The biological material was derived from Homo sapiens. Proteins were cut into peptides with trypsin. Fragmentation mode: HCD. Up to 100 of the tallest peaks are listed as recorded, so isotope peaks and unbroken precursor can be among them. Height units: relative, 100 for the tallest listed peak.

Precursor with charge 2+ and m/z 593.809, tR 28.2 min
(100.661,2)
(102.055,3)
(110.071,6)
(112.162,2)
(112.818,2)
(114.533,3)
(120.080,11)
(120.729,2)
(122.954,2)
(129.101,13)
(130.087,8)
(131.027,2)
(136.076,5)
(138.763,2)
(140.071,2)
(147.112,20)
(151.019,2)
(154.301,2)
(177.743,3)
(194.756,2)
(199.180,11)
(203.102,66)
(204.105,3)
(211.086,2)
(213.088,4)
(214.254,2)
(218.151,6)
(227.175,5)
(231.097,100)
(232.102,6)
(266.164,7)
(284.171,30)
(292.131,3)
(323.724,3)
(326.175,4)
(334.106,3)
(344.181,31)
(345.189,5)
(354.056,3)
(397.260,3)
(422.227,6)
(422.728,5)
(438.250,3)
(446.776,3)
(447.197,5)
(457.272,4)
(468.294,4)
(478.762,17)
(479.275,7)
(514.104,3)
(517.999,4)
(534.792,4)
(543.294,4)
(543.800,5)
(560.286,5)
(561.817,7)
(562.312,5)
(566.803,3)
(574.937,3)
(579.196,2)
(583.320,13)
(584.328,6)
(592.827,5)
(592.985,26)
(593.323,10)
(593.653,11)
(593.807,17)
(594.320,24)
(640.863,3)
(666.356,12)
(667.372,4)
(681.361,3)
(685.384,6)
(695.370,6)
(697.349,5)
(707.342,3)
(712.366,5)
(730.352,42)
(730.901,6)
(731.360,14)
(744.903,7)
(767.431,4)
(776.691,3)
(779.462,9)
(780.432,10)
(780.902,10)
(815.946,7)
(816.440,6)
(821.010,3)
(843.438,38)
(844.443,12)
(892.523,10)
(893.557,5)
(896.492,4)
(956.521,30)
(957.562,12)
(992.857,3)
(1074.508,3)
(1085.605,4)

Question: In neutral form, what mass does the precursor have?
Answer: 1185.603 Da; that is (m/z − 1.00728) times 2.

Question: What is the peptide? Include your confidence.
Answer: TELIM(+15.99)DAIHK
Probability correct: 0.99

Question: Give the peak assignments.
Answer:
ion	m/z
b2	231.10
a2	203.10
y6	730.35
y7	843.44
b3	344.18
y2	284.17
y8	956.52
y1	147.11
precursor^2	593.81
y8^2	478.76
y6 M+1	731.36
y5	583.32
y1-H2O	129.10
y7 M+1	844.44
y6-CH4SO	666.36
LI-CO internal	199.18
y8-CH4SO	892.52
y1-NH3	130.09
imm H	110.07
y7^2	422.23
b2 M+1	232.10
y5 M+1	584.33
LI internal	227.18
y7^2 M+1	422.73
y9^2 M+1	543.80
y9^2	543.29
b2-H2O	213.09
b4	457.27
y4	468.29
b3-H2O	326.18
y3	397.26
M(+15.99)DA internal	334.11
a2 M+1	204.11
imm E	102.06

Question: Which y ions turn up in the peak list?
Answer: y1, y2, y3, y4, y5, y6, y7, y8 and y9.

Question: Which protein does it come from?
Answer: Proline-serine-threonine phosphatase-interacting protein 2 (PSTPIP2, Q9H939), residues 119 to 128.

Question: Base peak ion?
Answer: m/z 231.097 represents b2, namely the first 2 residues (TE), charge 1+.